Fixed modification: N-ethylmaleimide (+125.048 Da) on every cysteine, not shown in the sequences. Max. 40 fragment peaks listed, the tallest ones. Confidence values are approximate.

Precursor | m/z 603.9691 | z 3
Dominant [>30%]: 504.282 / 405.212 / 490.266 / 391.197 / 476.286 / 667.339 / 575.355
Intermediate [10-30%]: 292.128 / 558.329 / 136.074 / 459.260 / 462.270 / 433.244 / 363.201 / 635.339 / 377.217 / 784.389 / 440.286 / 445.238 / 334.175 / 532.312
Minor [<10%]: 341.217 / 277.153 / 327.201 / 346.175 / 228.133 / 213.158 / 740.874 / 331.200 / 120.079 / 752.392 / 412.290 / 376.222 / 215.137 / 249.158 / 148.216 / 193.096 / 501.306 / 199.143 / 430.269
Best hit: ELSFPLQFDTRPGM(ox)R 60%
Measured neutral mass: 1808.885 Da
Assigned peaks:
mz,ion
667.34,y11²⁺
740.87,y12²⁺
784.39,y13²⁺
635.34,y11-CH4SO²⁺
752.39,y13-CH4SO²⁺
215.14,a2
120.08,imm F

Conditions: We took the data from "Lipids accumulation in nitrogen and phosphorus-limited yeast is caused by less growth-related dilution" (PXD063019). Organisms in this study: Yarrowia lipolytica and Rhodotorula toruloides. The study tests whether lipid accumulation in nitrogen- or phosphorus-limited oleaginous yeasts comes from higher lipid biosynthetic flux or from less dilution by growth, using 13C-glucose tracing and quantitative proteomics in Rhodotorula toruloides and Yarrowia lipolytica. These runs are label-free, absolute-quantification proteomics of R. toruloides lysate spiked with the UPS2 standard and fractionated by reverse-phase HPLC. Sample conditions: strain: IFO0880; material: cells; method: label-free data-dependent acquisition, Orbitrap Fusion Lumos. Protein digestion was performed with trypsin. Fragmentation | HCD.